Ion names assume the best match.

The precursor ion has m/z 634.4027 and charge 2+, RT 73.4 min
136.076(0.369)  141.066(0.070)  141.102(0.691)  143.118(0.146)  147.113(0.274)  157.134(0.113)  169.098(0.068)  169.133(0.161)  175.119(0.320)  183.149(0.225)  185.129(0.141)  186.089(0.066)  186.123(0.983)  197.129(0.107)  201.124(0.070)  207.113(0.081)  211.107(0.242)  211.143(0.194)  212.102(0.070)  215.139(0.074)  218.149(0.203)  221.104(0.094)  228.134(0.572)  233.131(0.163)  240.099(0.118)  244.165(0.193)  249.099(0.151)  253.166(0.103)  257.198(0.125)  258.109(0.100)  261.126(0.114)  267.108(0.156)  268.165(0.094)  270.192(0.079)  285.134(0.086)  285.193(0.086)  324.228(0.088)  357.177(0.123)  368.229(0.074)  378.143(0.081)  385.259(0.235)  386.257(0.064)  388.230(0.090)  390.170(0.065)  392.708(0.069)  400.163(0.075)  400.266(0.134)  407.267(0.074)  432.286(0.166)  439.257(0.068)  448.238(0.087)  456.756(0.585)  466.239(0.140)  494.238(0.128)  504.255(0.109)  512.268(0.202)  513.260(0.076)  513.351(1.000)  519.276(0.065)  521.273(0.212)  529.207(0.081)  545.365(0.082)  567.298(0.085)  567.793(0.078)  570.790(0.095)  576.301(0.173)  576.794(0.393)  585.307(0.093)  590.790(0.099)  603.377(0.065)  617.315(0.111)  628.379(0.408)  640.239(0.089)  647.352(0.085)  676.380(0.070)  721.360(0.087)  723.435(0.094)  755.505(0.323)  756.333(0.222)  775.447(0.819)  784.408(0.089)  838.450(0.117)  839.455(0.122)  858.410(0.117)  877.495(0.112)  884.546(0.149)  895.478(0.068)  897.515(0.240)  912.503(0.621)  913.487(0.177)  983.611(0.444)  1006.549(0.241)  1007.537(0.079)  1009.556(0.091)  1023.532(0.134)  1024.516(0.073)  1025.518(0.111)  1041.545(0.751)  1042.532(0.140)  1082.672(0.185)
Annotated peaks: 147.113 (y(1)) | 218.149 (y(2)) | 432.286 (y(4)) | 545.365 (y(5)) | 755.505 (y(7)) | 884.546 (y(8)) | 983.611 (y(9)) | 1082.672 (y(10)) | 285.193 (b(2)) | 723.435 (b(6)) | 201.124 (y(2)-17) | 268.165 (b(2)-17) | 257.198 (a(2))
Proposed sequence: K(cam)VVEPLITLAK
Confidence: 70%
Alternative assignments: (cam)-KVVEPLITLAK [20%]
Same sequence; the site is what is uncertain.
From protein: Large ribosomal subunit protein bL17 (rplQ, Q1LI64)
Precursor neutral mass: 1266.791 Da

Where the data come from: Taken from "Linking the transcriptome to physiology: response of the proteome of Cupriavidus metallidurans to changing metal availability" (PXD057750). Sample: Cupriavidus metallidurans CH34. The digestion used trypsin. Run on Orbitrap Exploris 480, fragmented with HCD.